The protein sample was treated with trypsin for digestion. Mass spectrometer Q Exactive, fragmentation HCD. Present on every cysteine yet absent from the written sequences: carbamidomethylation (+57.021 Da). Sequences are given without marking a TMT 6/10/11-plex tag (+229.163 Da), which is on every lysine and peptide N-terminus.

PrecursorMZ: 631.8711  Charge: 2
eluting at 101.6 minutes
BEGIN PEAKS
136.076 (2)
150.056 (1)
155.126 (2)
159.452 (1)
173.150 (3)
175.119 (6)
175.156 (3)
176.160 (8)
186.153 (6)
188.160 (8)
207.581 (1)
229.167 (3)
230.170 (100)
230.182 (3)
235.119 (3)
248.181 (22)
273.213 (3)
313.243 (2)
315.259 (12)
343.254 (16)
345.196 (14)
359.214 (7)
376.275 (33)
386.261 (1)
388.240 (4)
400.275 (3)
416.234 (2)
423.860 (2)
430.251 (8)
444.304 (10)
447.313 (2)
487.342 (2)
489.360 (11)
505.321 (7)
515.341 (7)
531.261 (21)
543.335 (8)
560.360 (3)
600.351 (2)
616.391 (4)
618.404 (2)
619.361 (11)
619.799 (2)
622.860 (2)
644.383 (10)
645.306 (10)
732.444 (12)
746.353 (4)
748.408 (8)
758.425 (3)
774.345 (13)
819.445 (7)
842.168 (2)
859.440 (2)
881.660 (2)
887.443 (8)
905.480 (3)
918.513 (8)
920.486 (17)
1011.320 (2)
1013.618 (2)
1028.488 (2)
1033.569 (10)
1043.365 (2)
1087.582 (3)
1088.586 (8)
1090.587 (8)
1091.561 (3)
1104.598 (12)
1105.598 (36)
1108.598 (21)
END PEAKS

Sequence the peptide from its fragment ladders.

Precursor: m/z 631.8711; charge: 2+; neutral mass: 1261.728 Da.

y ions, from the C-terminus, starting at water plus a proton (19.018):
y1 376.275: +357.257 = K(+229.16)
y2 505.321: +129.046 = E
y3 619.361: +114.040 = N
y4 748.408: +129.047 = E
y5 819.445: +71.037 = A
y6 920.486: +101.041 = T
The last y ion falls 342.25 short of MH+, which corresponds to L/I with the terminal +229.16

We read the b series from the N-terminus, starting from a proton (1.007):
b1 343.254: +342.247 = L/I with the terminal +229.16
b2 444.304: +101.050 = T
b3 515.341: +71.037 = A
b4 644.383: +129.042 = E
b5 758.425: +114.042 = N
Difference between MH+ less water and the last b ion: 486.30 = a gap consistent with E + K(+229.16)

LTAENEK matches; calculated mass 1261.728 Da. The masses do not tell L from I, so that choice is not read from the ladders.

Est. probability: 0.99
Peak identities:
m/z 230.17: intact tag
m/z 315.26: a1
m/z 343.25: b1
m/z 376.28: y1
m/z 444.30: b2
m/z 487.34: a3
m/z 505.32: y2
m/z 515.34: b3
m/z 616.39: a4
m/z 619.36: y3
m/z 622.86: precursor-H2O^2+
m/z 644.38: b4
m/z 748.41: y4
m/z 758.43: b5
m/z 819.45: y5
m/z 920.49: y6
Further peaks fit a co-eluting peptide: DADNELK [z=2] - b2 416.23, y2 489.36, b3 531.26, y3 618.40, b4 645.31, y4 732.44, b5 774.35, y6 918.51